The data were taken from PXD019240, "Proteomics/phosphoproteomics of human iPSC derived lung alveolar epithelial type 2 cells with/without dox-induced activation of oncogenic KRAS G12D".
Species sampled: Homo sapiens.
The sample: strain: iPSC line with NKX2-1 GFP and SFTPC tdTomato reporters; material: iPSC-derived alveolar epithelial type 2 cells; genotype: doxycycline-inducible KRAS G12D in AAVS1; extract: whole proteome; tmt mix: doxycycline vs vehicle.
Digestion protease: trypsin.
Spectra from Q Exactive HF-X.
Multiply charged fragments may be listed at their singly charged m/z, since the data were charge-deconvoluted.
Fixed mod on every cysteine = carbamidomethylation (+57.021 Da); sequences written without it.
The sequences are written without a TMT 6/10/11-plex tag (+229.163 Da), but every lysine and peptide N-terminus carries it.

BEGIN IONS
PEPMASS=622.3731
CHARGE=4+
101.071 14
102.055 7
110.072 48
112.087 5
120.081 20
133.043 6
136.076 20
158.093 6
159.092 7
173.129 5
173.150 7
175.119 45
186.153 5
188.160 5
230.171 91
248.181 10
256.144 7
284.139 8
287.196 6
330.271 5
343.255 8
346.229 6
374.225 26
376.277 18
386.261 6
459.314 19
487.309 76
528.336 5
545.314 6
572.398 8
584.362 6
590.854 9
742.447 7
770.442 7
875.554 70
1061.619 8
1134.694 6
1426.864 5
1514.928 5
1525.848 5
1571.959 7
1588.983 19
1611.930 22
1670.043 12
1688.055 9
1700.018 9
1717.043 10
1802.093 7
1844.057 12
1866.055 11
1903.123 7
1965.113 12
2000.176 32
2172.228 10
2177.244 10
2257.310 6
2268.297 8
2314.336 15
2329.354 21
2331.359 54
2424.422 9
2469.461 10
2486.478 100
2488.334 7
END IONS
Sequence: GSLPWQGLKADTLKER [secure, 99%]
Mods: only the fixed ones
Chemical formula: C104[13C]12H191N26[15N]3O30
Calculated monoisotopic mass: 2485.4625 Da
Precursor error: +0.3 ppm
Measured neutral mass: 2485.463 Da
Fragment assignments: Q immonium (101.071); E immonium (102.055); R-NH3 immonium (112.087); y1-NH3 (158.093); W immonium (159.092); y1 (175.119); cleaved tag (230.171); b1 (287.196); a2 (346.229); b2 (374.225); a3 (459.314); b3 (487.309); TLK internal (572.398); b4 (584.362); a5 (742.447); b5 (770.442); y5 (875.554); y7 (1061.619); y9-NH3 (1514.928); y10-NH3 (1571.959); y10 (1588.983); b11 (1611.930); y11-NH3 (1700.018); y11 (1717.043); y12 (1903.123); y13 (2000.176); precursor (2486.478)